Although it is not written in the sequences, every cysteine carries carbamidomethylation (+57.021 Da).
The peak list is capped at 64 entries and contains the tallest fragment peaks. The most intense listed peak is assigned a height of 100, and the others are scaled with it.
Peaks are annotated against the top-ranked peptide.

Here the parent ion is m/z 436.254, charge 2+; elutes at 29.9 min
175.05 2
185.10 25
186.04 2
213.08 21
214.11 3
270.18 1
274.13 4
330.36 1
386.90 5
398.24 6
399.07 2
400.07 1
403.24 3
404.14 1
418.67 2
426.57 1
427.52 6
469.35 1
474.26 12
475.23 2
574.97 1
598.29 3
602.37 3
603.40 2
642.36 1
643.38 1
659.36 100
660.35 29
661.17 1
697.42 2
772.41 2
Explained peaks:
- 175.05: y1
- 185.10: a2
- 213.08: b2
- 274.13: y2
- 386.90: y7++
- 398.24: b4
- 399.07: b4 M+1
- 403.24: y3
- 404.14: y3 M+1
- 474.26: y4
- 475.23: y4 M+1
- 598.29: b6
- 602.37: y5
- 659.36: y6
- 660.35: y6 M+1
- 697.42: b7
Rank 1: VIGQAEVR
Estimated probability: 0.99
Not ruled out: none
Modifications: none | Calculated mass: 870.4923 Da | Bond coverage: 7 of 7 | Organism: Thermaerobacillus caldiproteolyticus | Observed mass: 870.493 Da | Order not shown by the fragments: none

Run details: Material from Thermaerobacillus caldiproteolyticus was analysed. Sample details: strain: 1A02591; material: culture supernatant (secretome); medium: casein medium (0.3% casein, 0.2% yeast extract, artificial seawater, pH 7.5); time: 12 h growth at 55°C; extract: TCA/acetone precipitated proteins, trypsin digest; genome: JAEILW000000000. Enzymatic digestion was performed using trypsin. How were the spectra acquired? On LTQ Orbitrap Elite, using CID. Fragment m/z values are accurate only to about 0.5.